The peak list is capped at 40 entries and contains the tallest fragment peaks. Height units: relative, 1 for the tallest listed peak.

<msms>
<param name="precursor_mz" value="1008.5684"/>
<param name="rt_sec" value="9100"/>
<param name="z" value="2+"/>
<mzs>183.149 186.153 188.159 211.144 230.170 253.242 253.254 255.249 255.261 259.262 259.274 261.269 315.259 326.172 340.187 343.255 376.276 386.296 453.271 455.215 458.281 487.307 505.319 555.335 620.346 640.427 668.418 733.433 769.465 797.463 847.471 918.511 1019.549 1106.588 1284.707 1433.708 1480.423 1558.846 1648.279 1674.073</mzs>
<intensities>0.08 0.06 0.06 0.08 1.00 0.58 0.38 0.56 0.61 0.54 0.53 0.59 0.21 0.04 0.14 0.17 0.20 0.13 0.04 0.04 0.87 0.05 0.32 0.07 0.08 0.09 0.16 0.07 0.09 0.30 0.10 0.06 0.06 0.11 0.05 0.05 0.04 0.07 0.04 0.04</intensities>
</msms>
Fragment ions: 376.276 [y1]; 505.319 [y2]; 620.346 [y3]; 733.433 [y4]; 847.471 [y5]; 918.511 [y6]; 1019.549 [y7]; 1106.588 [y8]; 1558.846 [y12]; 343.255 [b1]; 458.281 [b2]; 555.335 [b3]; 668.418 [b4]; 797.463 [b5]; 487.307 [y2-18]; 315.259 [a1]; 640.427 [a4]; 769.465 [a5]; 326.172 [int. DPL]; 340.187 [int. PLE]; 453.271 [int. PLEI]; 455.215 [int. DPLE]; 230.170 [intact tag]
What it could be:
1) (tmt)-LDPLEISTANLDEK(tmt), high, 99%
Modified residues: a TMT 6/10/11-plex tag on the N-terminus and a TMT 6/10/11-plex tag on K14 | Theoretical neutral mass: 2015.1192 Da | Precursor mass error: +1.5 ppm | Intensity explained: 49% | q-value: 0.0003 | Protein: 2-oxoglutarate dehydrogenase, mitochondrial (MGAL_10B090584, A0A8B6CYF0) | Residues whose order the peaks leave open: none

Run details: The biological material was derived from Mytilus galloprovincialis. Experimental condition: material: oocytes; multiplexed conditions: seawater control, DMSO 1.5 M, ethylene glycol 1.5 M, each cryoprotectant with flash freezing or monitored slow freezing; fraction: 4. The digestion used trypsin. Analysis was carried out on LTQ Orbitrap Elite.